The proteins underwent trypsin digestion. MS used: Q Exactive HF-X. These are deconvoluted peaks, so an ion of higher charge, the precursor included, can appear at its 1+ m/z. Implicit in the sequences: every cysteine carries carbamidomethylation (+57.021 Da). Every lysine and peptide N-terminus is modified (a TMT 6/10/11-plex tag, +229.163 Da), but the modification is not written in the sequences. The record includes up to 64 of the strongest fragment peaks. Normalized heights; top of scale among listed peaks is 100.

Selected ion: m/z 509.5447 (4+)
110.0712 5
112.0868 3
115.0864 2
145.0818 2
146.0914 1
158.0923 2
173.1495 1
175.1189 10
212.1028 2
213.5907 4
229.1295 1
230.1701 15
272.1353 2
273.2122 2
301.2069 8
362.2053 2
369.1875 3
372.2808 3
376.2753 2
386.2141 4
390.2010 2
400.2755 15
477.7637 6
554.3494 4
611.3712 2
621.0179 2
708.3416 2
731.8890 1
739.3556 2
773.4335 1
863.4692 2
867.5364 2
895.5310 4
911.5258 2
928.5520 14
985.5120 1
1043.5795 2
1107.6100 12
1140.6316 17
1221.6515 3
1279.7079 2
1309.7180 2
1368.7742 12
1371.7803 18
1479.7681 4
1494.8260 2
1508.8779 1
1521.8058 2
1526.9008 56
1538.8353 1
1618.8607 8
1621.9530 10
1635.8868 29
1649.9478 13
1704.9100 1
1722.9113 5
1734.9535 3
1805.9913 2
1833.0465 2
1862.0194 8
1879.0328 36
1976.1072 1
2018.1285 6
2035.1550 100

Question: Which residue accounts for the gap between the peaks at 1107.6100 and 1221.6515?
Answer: The gap is 114.0415, which matches asparagine (N), residue mass 114.0429.

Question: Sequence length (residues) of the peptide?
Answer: It contains 15 residues.

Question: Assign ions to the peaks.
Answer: 112.09 = imm. R-NH3; 158.09 = y1-NH3; 175.12 = y1; 212.10 = internal PGG; 230.17 = tag ion; 272.14 = y2-NH3; 273.21 = a1; 301.21 = b1; 369.19 = y3-NH3; 372.28 = a2; 386.21 = y3; 400.28 = b2; 554.35 = b4; 611.37 = b5; 621.02 = b14+++; 867.54 = a7; 895.53 = b7; 911.53 = y6-NH3; 928.55 = y6; 1043.58 = y7; 1107.61 = b9; 1140.63 = y8; 1221.65 = b10; 1279.71 = y9-NH3; 1521.81 = y12-NH3; 1538.84 = y12; 1618.86 = y13-NH3; 1621.95 = a12; 1635.89 = y13; 1649.95 = b12; 1734.95 = y14; 2035.16 = p

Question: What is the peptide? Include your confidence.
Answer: AVPGGQRPDNAKPNR
Confidence in the match: 99%
Next best: nothing close

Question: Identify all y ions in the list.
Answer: y1, y3, y6, y7, y8, y12, y13 and y14.